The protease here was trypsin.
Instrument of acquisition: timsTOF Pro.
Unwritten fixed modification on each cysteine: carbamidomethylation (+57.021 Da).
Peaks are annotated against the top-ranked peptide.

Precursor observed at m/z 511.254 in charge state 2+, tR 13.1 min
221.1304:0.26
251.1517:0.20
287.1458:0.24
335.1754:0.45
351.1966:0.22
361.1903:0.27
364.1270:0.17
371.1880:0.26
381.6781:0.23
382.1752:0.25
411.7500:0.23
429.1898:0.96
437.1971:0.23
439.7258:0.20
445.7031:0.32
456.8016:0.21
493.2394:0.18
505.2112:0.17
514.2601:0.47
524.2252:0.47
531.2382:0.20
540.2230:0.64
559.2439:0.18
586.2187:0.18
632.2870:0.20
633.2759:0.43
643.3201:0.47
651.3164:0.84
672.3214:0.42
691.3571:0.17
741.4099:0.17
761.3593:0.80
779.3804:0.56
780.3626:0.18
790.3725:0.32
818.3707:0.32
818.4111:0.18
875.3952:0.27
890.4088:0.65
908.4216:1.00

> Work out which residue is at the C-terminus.
Lysine, i.e. K.

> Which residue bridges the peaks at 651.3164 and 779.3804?
The step is 128.0640; glutamine (Q) has residue mass 128.0586 and matches it.

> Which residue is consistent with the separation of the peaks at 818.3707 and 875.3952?
The interval measures 57.0245 and matches glycine (G), residue mass 57.0215.

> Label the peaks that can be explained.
[(351.20, "y3 +FGK"), (514.26, "y4 +Y"), (651.32, "y5 +H"), (779.38, "y6 +Q"), (908.42, "y7 +E"), (371.19, "b3 +IEQ"), (818.37, "b6 +HYF"), (875.40, "b7 +G"), (381.68, "y6-NH3^2"), (890.41, "y7-H2O"), (445.70, "y7-H2O^2"), (429.19, "b7-H2O^2"), (505.21, "internal HYFG")]

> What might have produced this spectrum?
{"IEQHYFGK": 0.99}

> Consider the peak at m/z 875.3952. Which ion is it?
At m/z 875.3952 the ion is b7, which denotes the first 7 residues (IEQHYFG), charge 1+.